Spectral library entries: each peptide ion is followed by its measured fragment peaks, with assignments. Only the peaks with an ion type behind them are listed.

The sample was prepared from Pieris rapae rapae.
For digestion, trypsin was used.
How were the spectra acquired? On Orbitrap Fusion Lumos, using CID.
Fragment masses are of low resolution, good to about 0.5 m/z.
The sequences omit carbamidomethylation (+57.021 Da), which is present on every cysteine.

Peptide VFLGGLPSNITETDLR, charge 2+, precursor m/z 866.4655
* 474.3	0.059 (b(5))
* 559.3	0.194 (a(6))
* 573.2	0.051 (y(10)²⁺)
* 587.3	0.398 (b(6))
* 588.3	0.037 (b(6) 13C)
* 734.2	0.124 (y(6))
* 743.4	0.227 (y(14)²⁺ or a(8))
* 771.2	0.057 (b(8))
* 1145.5	1.000 (y(10))
* 1146.4	0.682 (y(10) 13C)
* 1258.4	0.042 (y(11))
* 1315.7	0.042 (y(12))
* 1372.6	0.062 (y(13))
* 1373.5	0.064 (y(13) 13C)
Chance of being right: 99%

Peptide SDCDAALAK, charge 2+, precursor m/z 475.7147
* 175.0	0.124 (a(2))
* 203.0	0.220 (b(2))
* 218.0	0.230 (y(2))
* 331.2	0.138 (y(3))
* 363.0	0.138 (b(3))
* 374.7	0.696 (y(7)²⁺)
* 402.1	0.334 (y(4))
* 460.1	0.089 (b(4)-H2O)
* 466.3	0.923 (parent-H2O²⁺)
* 549.1	0.120 (b(5))
* 588.2	0.337 (y(6))
* 589.1	0.154 (y(6) 13C)
* 715.1	0.078 (b(7)-H2O)
* 733.1	0.133 (b(7))
* 748.3	1.000 (y(7))
* 749.3	0.214 (y(7) 13C)
* 804.3	0.105 (b(8))
Chance of being right: 99%